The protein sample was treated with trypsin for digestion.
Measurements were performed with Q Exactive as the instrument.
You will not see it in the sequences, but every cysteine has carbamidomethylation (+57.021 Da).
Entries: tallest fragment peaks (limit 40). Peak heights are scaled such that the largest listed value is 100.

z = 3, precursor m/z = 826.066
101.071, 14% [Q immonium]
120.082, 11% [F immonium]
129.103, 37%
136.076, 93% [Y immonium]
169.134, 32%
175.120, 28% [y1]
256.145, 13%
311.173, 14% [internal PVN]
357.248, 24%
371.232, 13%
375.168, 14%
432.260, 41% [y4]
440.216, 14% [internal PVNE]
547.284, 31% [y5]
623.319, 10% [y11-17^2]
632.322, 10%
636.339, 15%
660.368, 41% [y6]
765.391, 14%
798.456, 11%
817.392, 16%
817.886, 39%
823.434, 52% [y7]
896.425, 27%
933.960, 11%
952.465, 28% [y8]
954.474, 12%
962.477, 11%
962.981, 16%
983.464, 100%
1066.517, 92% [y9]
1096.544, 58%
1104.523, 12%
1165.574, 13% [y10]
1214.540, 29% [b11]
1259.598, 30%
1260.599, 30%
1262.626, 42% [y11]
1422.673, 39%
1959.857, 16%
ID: FKDGYMISSGQPVNEYIDSAVR
Reliability: 0.90
PTMs: none
Molecular formula: C109H166N28O36S
Calculated monoisotopic mass: 2475.1740 Da
Share of listed intensity explained: 48%
Observed mass: 2475.176 Da
Order not fixed by the main ion series: F1-Q11, S19-V21